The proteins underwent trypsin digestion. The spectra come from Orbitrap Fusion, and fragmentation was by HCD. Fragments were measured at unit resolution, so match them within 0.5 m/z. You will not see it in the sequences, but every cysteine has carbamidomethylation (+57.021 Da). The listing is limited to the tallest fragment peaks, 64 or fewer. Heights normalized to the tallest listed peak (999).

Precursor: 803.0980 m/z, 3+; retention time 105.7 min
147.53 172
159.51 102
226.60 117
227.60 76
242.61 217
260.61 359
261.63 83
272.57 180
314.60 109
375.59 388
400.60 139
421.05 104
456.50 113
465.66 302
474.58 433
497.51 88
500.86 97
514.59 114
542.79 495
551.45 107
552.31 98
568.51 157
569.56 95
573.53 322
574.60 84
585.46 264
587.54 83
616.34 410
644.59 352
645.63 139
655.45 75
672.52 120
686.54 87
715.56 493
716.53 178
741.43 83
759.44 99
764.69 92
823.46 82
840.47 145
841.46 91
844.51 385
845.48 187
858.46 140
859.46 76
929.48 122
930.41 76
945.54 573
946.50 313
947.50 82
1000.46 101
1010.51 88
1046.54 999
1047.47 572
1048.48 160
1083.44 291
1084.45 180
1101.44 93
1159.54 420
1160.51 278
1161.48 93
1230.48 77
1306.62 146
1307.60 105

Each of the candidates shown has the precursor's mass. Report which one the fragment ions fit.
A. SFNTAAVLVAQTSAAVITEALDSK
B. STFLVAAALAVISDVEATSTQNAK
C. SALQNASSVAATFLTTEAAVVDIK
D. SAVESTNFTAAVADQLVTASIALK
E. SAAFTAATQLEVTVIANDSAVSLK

Answer: C
Match counts for b and y ions: 4 for A, 8 for B, 24 for C, 5 for D and 5 for E.

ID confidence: 0.99
Fragment annotation:
mz,ion
1046.54,y10
945.54,y9
1047.47,y10 13C
715.56,y7
474.58,y4
1159.54,y11
375.59,y3
844.51,y8
260.61,y2
644.59,y6
573.53,y5
946.50,y9 13C
465.66,b10^2
1160.51,y11 13C
585.46,b6
845.48,y8 13C
716.53,y7 13C
568.51,b6-NH3
858.46,b9
645.63,y6 13C
929.48,b10
672.52,b7
514.59,b5
551.45,b12^2
759.44,b8
574.60,y5 13C
741.43,b8-H2O
859.46,b9 13C
930.41,b10 13C
655.45,b7-NH3